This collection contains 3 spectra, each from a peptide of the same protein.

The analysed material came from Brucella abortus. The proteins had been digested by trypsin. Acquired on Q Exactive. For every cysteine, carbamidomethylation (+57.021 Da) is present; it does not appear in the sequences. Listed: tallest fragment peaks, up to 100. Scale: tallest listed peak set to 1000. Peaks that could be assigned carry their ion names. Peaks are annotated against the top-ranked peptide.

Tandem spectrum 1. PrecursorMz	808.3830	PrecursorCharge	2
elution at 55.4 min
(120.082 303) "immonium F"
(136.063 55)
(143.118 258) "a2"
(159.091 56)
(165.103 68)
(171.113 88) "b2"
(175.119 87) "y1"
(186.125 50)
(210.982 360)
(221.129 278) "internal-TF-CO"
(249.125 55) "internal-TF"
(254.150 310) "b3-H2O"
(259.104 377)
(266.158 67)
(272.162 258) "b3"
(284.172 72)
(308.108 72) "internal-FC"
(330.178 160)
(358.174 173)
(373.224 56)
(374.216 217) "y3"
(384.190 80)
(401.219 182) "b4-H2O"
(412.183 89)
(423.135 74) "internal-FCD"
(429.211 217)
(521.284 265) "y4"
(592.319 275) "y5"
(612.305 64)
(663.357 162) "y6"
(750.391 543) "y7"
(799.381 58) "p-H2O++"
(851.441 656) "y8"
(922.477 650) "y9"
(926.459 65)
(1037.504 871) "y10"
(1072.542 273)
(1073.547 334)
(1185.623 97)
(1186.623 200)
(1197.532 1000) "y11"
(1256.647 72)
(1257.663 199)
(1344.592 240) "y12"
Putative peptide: GLTFCDATSAAFAQR
P(correct): 0.99

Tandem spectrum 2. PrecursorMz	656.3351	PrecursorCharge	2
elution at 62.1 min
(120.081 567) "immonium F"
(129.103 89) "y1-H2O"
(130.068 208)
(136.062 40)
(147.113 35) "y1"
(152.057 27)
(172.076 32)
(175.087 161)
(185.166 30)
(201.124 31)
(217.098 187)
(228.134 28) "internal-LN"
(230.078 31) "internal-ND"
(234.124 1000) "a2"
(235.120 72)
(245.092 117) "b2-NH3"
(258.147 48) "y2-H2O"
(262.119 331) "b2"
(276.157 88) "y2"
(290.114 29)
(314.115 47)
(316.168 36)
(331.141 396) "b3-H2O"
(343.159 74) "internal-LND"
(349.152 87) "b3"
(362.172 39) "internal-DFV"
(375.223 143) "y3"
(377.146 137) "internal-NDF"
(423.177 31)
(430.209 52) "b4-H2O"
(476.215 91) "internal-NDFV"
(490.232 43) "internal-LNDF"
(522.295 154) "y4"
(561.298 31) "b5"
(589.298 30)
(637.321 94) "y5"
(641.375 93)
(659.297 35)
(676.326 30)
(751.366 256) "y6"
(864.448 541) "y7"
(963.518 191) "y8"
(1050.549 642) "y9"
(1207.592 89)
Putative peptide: NFSVLNDFVEK
P(correct): 0.99

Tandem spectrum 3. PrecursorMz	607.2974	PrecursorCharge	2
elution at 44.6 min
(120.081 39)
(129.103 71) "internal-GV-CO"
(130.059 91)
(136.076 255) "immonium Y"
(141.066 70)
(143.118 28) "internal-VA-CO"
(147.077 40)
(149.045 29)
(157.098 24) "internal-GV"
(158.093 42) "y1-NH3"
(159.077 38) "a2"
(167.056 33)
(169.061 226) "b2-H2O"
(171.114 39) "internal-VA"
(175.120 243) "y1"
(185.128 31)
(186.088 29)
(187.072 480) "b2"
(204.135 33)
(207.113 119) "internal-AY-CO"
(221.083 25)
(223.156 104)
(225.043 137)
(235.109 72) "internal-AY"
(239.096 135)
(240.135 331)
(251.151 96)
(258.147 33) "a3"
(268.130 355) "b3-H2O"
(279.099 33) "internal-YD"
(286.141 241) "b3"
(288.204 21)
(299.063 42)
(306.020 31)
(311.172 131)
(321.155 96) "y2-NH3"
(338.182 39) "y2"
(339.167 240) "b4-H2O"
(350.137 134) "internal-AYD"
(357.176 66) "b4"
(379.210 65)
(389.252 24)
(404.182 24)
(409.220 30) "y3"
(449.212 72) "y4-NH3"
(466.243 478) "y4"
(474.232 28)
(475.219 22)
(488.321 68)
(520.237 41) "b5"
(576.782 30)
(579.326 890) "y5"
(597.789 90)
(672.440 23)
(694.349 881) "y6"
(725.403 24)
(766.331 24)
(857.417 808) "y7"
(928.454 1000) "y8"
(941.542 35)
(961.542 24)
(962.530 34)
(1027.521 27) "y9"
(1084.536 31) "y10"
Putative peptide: EGVAYDIGAYR
P(correct): 0.99

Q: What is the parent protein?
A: phosphoserine transaminase (serC, Q57BJ3).

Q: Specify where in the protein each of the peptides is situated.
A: GLTFCDATSAAFAQR (165-179), NFSVLNDFVEK (280-290), EGVAYDIGAYR (340-350).

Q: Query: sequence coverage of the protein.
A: 37 of 391 residues covered (9%).